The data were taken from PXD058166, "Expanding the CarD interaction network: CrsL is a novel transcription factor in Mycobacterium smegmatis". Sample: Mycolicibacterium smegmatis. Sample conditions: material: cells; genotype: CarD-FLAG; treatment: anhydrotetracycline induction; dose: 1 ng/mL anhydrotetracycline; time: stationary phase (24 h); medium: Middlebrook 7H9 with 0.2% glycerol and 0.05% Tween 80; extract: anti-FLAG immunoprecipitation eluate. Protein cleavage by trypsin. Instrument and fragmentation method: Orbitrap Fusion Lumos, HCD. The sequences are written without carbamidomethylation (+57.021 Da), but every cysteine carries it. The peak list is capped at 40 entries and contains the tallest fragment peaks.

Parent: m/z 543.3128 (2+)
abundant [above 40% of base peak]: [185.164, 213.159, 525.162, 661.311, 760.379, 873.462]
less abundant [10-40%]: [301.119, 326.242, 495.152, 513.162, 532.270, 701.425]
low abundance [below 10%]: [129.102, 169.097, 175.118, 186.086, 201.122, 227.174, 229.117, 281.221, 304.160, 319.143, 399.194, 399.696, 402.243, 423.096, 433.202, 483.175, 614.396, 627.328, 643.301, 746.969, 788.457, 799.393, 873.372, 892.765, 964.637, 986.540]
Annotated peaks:
y1	175.118
a2	185.164
internal VE-CO	201.122
b2	213.159
internal LL	227.174
internal VE	229.117
y2	304.160
b3	326.242
y3	433.202
y4	532.270
y5-H2O	643.301
y5	661.311
y6	760.379
y7	873.462
y8	986.540
Assignment: VLLVEVEER
Confidence: near certain
Lower-ranked matches: -
Modifications: none | Mass error: -1.6 ppm | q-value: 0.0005